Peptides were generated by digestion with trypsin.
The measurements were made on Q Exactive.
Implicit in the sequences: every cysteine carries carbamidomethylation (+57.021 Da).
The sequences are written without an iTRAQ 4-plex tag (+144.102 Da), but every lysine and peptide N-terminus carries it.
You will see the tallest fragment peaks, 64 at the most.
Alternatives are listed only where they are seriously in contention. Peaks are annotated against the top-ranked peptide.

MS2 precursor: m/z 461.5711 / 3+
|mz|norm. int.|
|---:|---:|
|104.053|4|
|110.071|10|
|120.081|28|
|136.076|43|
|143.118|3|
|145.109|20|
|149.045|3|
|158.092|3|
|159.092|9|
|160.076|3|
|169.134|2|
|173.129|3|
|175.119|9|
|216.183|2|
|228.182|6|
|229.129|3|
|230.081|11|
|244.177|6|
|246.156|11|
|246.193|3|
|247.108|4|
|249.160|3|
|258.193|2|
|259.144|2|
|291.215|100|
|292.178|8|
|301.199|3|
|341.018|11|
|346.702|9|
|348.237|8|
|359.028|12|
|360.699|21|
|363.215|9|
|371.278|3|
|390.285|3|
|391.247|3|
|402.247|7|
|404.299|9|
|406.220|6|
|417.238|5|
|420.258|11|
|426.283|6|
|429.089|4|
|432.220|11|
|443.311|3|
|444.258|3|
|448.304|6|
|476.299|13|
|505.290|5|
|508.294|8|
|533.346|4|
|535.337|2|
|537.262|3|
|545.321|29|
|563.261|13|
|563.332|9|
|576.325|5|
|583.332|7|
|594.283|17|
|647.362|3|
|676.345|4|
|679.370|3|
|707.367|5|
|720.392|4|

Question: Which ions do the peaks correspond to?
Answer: 104.053 = immonium M | 120.081 = immonium F | 145.109 = tag ion | 158.092 = y1-NH3 | 175.119 = y1 | 229.129 = y2-NH3 | 246.156 = y2 | 292.178 = b1 | 406.220 = b2 | 432.220 = y4 | 537.262 = b3 | 563.261 = y5 | 594.283 = b4 | 676.345 = y6 | 679.370 = a5 | 707.367 = b5

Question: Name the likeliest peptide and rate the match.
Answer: {"FNMGLLMGEAR": 0.99}

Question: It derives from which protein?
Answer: Glutamine--tRNA ligase (Qars1, Q8BML9), residues 144 to 154.

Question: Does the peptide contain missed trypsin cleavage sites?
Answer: Missed sites: 0.

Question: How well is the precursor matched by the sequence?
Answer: The m/z calculates to 461.5729, so the error is -3.9 ppm.

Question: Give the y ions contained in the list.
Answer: y1, y2, y4, y5 and y6.